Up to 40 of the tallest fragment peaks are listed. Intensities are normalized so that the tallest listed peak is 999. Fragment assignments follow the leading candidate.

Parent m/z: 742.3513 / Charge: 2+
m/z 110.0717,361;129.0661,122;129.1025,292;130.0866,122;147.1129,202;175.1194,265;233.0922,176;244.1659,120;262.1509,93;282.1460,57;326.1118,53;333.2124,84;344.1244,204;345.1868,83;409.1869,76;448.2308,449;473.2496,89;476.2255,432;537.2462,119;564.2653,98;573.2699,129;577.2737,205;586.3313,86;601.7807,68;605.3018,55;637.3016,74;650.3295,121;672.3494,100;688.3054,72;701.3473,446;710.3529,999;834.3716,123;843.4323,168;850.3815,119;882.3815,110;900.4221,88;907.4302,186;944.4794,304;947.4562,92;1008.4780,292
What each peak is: 175.1194 y1 +R, 262.1509 y2 +S, 409.1869 y3 +M(+15.99), 537.2462 y4 +Q, 650.3295 y5 +L, 907.4302 y7 +EQ, 1008.4780 y8 +T, 573.2699 y9²⁺ +H, 601.7807 y10²⁺ +G, 637.3016 y11²⁺ +A, 282.1460 b3 +(-18.01)-EVA, 476.2255 b5 +GH, 577.2737 b6 +T, 834.3716 b8 +EQ, 947.4562 b9 +L, 345.1868 y3-CH4SO, 473.2496 y4-CH4SO, 586.3313 y5-CH4SO, 843.4323 y7-CH4SO, 944.4794 y8-CH4SO, 564.2653 y9-H2O²⁺, 605.3018 y11-CH4SO²⁺, 688.3054 b7-H2O, 448.2308 a5, 710.3529 precursor-CH4SO²⁺, 110.0717 immonium H
Candidate sequences:
- (-18.01)-EVAGHTEQLQM(+15.99)SR | 0.75
Precursor neutral mass: 1482.688 Da

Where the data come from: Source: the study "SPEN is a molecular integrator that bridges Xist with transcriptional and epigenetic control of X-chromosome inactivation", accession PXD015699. Organism(s): Mus musculus. Sample details: material: nuclear extract; extract: GFP-trap immunoprecipitate. Enzymatic digestion was performed using trypsin. Instrument = Q Exactive HF-X; fragmentation = HCD.